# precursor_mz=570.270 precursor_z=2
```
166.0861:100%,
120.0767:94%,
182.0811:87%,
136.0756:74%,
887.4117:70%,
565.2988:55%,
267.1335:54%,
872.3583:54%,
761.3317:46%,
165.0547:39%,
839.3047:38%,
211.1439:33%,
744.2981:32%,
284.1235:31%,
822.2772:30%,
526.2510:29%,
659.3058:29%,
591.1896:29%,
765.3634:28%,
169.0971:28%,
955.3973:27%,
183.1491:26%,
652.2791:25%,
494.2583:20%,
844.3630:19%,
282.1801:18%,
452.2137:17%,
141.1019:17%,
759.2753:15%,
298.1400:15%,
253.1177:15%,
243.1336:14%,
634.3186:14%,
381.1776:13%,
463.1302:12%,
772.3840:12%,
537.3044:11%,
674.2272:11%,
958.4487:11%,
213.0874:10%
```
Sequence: YPTPAELDAY - good, 90%
Mods: none
Molecular formula: C53H74N10O18
Share of listed intensity explained: 26%
Bonds covered: 4 of 9
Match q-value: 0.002
Taxon: Homo sapiens
Residues whose order the peaks leave open: Y1-E6
Identified fragments: 182.0811 is y1; 253.1177 is y2; 659.3058 is b6; 772.3840 is b7; 887.4117 is b8; 958.4487 is b9; 298.1400 is PAE internal; 526.2510 is PAELD internal; 136.0756 is immonium Y

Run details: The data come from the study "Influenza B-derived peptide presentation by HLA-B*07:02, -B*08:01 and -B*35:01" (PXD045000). Organism(s): Homo sapiens. Keep in mind that nobody digested this sample with a protease before measuring it. Source instrument: Q Exactive.